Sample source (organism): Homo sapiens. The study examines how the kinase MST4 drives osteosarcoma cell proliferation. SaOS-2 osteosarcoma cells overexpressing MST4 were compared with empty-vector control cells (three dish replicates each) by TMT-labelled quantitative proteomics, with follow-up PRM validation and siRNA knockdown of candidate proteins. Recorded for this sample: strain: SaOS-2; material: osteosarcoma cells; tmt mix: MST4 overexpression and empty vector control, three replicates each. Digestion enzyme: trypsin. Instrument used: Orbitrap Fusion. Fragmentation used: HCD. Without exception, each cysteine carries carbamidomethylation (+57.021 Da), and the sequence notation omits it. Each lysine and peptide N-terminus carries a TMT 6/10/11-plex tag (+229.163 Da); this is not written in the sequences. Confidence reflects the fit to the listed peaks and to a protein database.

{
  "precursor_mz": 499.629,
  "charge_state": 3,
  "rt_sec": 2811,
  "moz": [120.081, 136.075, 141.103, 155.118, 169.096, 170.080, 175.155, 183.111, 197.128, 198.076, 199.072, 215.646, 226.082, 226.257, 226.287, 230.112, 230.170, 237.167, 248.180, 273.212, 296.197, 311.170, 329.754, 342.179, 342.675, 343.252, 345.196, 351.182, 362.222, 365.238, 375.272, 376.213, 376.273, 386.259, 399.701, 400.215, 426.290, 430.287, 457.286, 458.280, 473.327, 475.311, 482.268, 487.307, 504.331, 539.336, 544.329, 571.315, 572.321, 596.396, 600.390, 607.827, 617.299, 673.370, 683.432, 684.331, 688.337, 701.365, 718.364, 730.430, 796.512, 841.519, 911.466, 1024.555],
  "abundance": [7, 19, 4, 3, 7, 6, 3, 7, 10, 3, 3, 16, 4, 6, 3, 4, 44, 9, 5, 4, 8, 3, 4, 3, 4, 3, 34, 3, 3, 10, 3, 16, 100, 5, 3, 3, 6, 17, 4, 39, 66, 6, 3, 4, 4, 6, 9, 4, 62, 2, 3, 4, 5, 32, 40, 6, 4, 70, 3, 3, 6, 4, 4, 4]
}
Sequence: DINELN(-17.03)LPK (prob. 0.75)
Measured neutral mass: 1495.865 Da
Explained peaks:
| m/z | ion |
|---|---|
| 230.170 | intact tag |
| 237.167 | y2++ |
| 345.196 | b1 |
| 376.273 | y1 |
| 430.287 | a2 |
| 458.280 | b2 |
| 473.327 | y2 |
| 544.329 | a3 |
| 572.321 | b3 |
| 673.370 | a4 |
| 683.432 | y4 |
| 701.365 | b4 |
| 796.512 | y5 |
| 911.466 | b6 |
| 1024.555 | b7 |